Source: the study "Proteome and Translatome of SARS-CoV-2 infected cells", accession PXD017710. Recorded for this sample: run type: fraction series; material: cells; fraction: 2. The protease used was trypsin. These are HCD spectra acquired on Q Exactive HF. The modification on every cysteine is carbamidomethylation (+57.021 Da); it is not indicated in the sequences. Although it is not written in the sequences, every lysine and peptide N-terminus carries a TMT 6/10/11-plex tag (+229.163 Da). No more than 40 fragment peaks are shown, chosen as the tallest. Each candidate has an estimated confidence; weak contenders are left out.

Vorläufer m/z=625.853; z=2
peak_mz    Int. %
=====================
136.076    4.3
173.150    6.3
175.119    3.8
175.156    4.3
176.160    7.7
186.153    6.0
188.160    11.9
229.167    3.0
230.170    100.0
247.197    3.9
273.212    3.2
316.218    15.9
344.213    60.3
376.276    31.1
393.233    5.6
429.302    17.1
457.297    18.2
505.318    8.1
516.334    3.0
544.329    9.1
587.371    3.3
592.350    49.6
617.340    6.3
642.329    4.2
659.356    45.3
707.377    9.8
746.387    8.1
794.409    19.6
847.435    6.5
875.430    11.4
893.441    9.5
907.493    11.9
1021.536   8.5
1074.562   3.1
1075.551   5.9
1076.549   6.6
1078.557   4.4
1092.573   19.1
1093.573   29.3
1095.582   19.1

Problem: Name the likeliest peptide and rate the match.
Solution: NLSDSEK
Posterior probability: 0.99
Other candidates: -

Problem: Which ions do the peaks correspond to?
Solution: whole tag at 230.170, b(1) at 344.213, y(3) at 592.350, b(4) at 659.356, y(1) at 376.276, y(5) at 794.409, b(2) at 457.297, a(2) at 429.302, a(1) at 316.218, y(6) at 907.493, b(6) at 875.430, y(4) at 707.377, b(3) at 544.329, y(2) at 505.318, b(5) at 746.387, a(6) at 847.435, p-NH3++ at 617.340, b(4)-NH3 at 642.329, a(3) at 516.334

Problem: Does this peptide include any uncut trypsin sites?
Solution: The peptide contains none.

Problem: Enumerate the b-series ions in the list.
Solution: b1, b2, b3, b4, b5 and b6.

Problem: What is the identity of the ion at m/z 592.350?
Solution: mz=592.350; ion=y(3); description=the last 3 residues (SEK), charge 1+

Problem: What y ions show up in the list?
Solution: y1, y2, y3, y4, y5 and y6.